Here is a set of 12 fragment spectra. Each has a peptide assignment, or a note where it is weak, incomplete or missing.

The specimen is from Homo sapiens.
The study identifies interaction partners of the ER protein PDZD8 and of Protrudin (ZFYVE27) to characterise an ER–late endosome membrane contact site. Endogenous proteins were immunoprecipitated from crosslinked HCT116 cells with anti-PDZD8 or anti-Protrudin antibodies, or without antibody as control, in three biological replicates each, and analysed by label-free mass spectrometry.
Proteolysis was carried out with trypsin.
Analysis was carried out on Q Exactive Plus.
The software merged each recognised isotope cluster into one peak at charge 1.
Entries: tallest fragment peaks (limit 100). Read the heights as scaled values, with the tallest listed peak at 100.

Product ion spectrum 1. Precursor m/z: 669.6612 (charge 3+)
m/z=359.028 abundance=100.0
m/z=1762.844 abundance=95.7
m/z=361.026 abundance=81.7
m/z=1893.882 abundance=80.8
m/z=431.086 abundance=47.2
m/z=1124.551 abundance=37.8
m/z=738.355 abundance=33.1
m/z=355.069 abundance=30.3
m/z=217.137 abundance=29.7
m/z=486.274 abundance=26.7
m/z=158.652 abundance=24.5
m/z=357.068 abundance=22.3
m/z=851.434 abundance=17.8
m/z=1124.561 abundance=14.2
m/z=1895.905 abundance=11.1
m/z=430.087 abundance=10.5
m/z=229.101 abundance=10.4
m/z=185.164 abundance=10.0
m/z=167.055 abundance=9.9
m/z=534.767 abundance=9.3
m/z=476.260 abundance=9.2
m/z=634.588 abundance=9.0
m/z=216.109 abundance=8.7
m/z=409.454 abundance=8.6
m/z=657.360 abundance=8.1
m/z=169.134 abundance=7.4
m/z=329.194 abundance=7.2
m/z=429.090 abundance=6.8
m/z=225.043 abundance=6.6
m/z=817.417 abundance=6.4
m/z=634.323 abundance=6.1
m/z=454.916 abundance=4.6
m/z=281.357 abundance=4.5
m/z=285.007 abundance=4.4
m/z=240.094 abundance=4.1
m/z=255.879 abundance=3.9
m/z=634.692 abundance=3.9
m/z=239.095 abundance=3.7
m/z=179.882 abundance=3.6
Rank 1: not identified

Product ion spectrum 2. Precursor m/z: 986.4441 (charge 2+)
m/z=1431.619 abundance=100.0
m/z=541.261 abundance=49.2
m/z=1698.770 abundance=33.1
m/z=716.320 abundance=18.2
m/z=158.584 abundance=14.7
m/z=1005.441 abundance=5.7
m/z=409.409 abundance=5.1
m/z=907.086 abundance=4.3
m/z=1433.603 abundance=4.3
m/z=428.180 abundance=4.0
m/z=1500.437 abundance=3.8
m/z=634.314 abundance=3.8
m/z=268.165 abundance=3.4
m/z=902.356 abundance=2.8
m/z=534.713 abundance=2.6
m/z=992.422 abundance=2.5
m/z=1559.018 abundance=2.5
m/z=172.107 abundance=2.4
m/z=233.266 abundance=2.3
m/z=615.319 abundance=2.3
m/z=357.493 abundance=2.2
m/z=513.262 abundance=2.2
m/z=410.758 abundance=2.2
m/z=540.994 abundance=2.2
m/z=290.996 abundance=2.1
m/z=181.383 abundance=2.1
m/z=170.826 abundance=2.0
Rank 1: no peptide assigned

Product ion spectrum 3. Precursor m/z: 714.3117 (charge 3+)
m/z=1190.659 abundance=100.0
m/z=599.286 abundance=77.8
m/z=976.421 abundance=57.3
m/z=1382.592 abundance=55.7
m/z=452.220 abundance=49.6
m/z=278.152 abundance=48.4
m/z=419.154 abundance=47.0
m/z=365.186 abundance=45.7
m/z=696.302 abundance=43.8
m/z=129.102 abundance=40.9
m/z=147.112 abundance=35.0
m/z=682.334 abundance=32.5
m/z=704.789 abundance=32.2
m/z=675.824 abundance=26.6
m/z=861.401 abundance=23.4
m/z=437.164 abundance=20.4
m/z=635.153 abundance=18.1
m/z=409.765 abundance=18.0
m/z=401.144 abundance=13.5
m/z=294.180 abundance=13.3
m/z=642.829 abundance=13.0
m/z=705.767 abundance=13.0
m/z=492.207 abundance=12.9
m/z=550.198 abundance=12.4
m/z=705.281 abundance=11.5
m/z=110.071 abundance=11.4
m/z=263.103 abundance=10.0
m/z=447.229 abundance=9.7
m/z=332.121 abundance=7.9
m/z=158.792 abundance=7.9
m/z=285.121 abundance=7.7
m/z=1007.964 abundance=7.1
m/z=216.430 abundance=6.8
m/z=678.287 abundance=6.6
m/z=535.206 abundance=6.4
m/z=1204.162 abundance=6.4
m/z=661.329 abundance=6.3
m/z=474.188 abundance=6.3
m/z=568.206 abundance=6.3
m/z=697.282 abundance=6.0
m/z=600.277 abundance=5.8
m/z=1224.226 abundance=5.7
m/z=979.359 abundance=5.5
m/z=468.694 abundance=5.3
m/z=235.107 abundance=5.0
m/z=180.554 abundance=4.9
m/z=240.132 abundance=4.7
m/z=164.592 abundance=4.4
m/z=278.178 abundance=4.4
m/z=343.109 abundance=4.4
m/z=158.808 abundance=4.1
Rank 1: unidentified

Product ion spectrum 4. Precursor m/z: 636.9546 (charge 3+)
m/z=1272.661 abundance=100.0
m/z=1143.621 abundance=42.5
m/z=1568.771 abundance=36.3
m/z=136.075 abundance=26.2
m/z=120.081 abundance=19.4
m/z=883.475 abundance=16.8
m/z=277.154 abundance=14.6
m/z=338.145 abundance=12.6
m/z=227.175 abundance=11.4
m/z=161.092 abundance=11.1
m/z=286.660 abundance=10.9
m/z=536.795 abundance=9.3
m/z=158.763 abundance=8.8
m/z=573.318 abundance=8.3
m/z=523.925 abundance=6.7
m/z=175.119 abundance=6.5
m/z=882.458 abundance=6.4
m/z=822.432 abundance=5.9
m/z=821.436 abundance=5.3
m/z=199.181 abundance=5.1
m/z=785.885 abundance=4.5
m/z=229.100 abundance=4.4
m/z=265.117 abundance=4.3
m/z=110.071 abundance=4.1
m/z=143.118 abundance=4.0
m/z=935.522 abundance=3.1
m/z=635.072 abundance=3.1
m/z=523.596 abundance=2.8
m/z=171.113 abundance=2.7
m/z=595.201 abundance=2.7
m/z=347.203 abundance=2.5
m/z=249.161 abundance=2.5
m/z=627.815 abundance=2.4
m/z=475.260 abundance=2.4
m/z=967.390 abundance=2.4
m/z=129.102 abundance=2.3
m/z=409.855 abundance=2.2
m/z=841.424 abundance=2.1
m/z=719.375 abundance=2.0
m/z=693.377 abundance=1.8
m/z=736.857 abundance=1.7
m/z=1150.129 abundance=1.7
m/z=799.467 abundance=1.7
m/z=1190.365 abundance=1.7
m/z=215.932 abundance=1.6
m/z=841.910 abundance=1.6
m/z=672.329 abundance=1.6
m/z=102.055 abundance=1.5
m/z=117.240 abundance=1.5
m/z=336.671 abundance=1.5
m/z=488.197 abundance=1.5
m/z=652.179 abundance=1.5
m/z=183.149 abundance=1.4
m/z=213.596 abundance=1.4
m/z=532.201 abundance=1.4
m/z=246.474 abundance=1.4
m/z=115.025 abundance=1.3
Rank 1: no peptide assigned

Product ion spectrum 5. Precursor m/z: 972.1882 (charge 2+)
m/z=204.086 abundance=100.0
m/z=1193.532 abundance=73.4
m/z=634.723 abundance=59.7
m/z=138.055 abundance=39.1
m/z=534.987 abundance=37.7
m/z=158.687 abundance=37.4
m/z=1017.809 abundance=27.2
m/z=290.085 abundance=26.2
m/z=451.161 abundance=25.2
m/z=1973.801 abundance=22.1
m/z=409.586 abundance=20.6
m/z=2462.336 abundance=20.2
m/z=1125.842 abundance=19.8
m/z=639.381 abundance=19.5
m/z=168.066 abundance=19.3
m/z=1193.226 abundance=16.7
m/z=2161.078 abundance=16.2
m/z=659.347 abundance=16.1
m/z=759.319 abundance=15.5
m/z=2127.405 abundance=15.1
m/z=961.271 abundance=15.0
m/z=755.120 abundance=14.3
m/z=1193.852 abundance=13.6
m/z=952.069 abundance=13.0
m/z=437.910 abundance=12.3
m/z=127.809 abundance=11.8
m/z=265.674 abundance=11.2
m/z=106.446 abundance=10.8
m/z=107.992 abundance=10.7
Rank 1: unknown

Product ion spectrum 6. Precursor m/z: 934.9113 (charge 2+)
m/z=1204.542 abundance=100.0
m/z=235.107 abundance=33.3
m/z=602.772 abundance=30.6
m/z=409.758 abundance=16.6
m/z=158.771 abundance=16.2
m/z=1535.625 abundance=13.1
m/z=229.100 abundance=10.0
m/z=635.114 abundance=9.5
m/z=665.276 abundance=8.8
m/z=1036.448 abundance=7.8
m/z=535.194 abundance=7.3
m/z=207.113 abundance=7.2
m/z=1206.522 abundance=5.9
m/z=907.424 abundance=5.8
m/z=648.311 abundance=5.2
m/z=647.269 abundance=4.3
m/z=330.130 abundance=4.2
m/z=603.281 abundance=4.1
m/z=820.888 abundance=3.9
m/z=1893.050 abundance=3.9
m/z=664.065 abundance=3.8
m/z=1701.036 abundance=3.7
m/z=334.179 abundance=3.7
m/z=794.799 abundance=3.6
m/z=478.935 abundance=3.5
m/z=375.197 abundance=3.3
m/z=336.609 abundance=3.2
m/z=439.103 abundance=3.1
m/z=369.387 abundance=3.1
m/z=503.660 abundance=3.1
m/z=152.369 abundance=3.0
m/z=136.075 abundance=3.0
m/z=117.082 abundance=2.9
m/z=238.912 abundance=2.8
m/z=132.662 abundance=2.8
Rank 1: no peptide assigned

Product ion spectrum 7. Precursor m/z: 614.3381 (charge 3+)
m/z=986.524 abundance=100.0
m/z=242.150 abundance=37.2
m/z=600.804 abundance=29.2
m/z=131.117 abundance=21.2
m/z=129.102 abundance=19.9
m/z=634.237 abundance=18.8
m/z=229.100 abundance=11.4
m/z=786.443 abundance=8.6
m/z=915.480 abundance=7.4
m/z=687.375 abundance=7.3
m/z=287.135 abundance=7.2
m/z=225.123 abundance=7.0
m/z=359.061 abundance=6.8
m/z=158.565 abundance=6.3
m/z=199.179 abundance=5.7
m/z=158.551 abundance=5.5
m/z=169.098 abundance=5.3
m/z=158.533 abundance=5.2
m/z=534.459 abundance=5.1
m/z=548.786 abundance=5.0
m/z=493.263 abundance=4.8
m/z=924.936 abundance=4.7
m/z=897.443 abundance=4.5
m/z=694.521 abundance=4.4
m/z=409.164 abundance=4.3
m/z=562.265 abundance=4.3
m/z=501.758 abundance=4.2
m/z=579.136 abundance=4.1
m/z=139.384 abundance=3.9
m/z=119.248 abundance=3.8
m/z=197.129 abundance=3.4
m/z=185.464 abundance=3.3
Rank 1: no confident match

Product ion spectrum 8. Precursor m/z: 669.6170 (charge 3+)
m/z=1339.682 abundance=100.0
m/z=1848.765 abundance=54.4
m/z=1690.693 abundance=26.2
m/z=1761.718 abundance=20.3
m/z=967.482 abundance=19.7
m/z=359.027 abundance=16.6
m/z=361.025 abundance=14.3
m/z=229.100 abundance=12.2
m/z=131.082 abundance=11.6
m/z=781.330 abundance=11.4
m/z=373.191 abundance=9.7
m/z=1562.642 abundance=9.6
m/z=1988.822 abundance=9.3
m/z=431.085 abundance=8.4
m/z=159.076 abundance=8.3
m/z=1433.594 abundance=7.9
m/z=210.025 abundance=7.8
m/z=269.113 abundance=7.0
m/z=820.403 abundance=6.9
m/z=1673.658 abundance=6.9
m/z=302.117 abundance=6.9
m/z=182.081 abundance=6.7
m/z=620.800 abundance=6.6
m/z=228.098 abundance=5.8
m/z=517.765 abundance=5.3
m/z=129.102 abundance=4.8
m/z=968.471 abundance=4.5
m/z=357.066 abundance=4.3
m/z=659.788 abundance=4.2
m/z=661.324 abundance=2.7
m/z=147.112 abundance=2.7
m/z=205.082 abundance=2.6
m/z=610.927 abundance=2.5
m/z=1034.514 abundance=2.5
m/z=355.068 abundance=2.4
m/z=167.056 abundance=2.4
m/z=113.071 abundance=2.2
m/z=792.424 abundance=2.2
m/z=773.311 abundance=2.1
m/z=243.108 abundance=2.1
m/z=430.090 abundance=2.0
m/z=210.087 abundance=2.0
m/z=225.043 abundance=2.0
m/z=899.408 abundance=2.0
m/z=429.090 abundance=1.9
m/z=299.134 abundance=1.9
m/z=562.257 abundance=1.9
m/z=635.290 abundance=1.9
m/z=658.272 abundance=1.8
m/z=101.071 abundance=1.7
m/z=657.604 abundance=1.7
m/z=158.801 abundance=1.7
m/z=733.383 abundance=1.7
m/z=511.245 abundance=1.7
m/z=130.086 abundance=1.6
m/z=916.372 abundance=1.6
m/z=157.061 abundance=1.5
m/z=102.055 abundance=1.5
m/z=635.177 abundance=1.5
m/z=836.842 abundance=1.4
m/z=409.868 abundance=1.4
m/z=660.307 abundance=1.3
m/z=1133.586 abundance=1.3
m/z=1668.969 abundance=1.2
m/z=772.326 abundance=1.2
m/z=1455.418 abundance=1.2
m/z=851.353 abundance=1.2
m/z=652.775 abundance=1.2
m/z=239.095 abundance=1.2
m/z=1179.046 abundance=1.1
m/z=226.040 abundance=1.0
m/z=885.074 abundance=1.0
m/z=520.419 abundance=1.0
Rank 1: no confident match

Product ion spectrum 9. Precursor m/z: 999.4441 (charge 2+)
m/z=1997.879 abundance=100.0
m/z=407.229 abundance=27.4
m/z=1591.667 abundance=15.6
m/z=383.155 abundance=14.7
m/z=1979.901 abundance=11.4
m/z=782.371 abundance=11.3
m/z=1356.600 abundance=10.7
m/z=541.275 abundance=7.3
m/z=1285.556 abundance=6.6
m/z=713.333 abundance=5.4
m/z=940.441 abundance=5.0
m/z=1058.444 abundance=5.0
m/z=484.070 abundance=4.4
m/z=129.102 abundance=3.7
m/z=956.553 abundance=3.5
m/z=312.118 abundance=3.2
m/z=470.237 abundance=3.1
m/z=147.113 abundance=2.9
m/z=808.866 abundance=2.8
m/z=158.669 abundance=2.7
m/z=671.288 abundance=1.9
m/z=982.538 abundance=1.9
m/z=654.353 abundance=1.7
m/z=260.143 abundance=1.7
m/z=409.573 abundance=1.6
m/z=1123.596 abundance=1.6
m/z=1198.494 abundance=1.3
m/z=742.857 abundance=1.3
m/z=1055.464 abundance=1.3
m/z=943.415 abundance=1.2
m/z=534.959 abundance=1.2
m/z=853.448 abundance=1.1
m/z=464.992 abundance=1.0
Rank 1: no reliable match

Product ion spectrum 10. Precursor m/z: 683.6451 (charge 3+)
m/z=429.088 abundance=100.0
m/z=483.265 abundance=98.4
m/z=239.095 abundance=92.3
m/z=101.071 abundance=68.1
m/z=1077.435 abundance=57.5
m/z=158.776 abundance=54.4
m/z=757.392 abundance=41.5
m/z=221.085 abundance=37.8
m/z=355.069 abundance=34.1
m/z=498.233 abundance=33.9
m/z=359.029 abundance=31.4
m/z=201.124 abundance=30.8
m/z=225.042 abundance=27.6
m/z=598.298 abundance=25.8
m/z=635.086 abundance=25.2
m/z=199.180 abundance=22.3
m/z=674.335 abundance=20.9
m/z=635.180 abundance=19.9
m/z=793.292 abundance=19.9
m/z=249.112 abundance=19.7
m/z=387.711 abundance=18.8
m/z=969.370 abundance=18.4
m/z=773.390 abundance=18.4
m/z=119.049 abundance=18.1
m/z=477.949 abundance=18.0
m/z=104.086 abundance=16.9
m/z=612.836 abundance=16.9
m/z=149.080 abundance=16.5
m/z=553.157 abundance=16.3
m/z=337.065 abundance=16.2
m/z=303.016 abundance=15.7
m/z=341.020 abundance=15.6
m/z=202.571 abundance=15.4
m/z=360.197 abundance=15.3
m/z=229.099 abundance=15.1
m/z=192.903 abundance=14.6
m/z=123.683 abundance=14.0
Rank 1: TPM(ox)SVLQQAGGSMM(ox)DGPGPR
Estimated confidence: 0.25
Other possibilities: TPM(ox)SVLQQAGGSM(ox)MDGPGPR [0.20]; TPMSVLQQAGGSM(ox)M(ox)DGPGPR [0.10]
Marked peaks under the best match: [(101.071, "Imm-Q"), (483.265, "y5"), (598.298, "y6"), (773.390, "b7"), (1077.435, "y11")]

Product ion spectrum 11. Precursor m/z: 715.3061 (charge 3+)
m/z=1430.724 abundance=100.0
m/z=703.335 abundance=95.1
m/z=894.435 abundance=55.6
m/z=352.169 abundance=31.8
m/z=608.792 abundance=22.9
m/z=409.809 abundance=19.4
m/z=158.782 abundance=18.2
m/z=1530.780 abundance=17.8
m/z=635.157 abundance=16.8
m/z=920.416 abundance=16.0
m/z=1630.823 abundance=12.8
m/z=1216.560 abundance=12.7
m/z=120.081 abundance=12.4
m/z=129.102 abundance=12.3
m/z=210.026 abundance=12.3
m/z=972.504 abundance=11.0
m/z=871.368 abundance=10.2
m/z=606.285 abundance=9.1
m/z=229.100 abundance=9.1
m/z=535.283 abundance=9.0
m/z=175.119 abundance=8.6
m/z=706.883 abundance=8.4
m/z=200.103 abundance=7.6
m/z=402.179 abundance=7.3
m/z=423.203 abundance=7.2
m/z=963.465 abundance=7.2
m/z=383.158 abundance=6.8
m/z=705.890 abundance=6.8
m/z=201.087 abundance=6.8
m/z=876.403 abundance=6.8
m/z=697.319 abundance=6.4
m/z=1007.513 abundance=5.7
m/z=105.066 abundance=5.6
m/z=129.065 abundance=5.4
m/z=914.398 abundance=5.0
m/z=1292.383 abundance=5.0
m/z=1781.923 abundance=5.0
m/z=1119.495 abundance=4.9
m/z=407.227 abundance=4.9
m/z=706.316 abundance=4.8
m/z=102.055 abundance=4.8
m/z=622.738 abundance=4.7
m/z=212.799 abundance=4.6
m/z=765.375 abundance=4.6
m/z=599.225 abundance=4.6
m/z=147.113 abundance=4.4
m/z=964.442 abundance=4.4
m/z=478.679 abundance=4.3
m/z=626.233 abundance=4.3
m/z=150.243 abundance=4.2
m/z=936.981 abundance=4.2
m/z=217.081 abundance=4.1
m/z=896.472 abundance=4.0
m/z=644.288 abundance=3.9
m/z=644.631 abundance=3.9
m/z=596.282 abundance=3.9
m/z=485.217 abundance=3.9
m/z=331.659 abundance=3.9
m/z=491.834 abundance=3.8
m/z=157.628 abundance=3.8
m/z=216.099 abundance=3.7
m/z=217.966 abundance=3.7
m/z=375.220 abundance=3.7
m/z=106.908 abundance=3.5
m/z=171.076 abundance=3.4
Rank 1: no peptide assigned

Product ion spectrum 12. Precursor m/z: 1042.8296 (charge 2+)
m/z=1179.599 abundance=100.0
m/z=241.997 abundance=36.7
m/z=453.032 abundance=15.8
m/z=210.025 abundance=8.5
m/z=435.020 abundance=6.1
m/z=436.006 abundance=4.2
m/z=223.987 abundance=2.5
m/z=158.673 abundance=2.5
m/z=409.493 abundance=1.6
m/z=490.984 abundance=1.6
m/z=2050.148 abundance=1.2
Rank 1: no peptide assigned